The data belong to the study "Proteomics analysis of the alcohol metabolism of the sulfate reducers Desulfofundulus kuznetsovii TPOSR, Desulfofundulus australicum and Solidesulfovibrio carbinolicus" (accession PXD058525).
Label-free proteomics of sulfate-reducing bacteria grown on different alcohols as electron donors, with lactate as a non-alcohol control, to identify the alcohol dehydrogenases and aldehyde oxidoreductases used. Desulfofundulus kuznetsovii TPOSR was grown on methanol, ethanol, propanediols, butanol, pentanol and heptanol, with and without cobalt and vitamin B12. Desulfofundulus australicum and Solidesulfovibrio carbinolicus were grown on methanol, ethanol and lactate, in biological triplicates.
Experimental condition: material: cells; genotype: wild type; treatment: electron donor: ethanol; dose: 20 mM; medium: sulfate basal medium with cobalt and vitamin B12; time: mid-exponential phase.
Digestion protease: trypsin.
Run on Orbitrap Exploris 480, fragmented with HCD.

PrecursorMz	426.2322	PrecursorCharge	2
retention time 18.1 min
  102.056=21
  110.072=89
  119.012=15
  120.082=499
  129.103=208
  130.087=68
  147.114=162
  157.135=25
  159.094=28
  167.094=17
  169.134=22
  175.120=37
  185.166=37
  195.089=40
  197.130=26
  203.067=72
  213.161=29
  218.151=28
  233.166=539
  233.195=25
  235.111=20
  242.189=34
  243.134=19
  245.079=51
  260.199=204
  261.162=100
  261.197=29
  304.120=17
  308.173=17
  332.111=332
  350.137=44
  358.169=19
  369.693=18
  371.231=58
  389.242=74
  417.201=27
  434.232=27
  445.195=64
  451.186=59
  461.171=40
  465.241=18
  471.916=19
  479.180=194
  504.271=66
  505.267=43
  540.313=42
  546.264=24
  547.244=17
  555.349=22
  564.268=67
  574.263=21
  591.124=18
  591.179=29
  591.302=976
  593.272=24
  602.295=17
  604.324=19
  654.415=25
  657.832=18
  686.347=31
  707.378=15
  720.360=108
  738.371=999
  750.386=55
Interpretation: IFSDEIK
Match confidence: 99%
Chemical formula: C39H62N8O13 | Precursor error: +7.3 ppm | Explained intensity: 81% | Cleavages seen: 6 of 6 | Source protein: Phenylacetate-coenzyme A ligase (C3Y92_11740, A0A4P6HLJ0) | Neutral mass: 850.450 Da | Stretches of unproven order: none
Peak identities:
m/z 102.056: imm E
m/z 120.082: imm F
m/z 129.103: y1-H2O
m/z 130.087: y1-NH3
m/z 147.114: y1
m/z 203.067: internal SD
m/z 233.166: a2
m/z 235.111: internal FS
m/z 242.189: y2-H2O
m/z 243.134: internal EI
m/z 245.079: internal DE
m/z 260.199: y2
m/z 261.162: b2
m/z 332.111: internal SDE
m/z 350.137: internal FSD
m/z 369.693: y6^2
m/z 371.231: y3-H2O
m/z 389.242: y3
m/z 445.195: internal SDEI
m/z 479.180: internal FSDE
m/z 504.271: y4
m/z 591.302: y5
m/z 720.360: y6-H2O
m/z 738.371: y6